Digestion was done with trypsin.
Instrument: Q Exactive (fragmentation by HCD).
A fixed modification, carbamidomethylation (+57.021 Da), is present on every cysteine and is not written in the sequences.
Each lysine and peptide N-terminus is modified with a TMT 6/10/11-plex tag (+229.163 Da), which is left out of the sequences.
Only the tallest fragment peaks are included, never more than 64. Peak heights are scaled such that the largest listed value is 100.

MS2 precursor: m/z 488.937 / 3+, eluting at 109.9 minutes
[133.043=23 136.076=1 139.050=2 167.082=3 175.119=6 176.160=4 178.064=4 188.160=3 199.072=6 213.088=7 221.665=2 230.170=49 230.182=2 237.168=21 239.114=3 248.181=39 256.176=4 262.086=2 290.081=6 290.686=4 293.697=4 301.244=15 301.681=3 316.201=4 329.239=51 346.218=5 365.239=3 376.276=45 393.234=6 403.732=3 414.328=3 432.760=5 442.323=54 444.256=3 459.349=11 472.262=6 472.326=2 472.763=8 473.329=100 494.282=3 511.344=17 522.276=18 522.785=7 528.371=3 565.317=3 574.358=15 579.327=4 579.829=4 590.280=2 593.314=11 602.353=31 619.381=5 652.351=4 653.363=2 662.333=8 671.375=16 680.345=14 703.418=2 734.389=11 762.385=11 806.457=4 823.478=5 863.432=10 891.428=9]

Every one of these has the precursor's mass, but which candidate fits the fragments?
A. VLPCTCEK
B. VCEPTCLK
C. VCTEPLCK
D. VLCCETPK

D = VLCCETPK. Matched ions (b and y): 3 for A, 2 for B, 2 for C and 9 for D.

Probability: 99%
Labelled peaks: 133.043 is imm. C(cam), 230.170 is whole tag, 237.168 is y2²⁺, 262.086 is CE-CO internal, 290.081 is CE internal, 301.244 is a1, 329.239 is b1, 376.276 is y1, 414.328 is a2, 442.323 is b2, 473.329 is y2, 574.358 is a3, 602.353 is b3, 703.418 is y4, 734.389 is a4, 762.385 is b4, 863.432 is a5, 891.428 is b5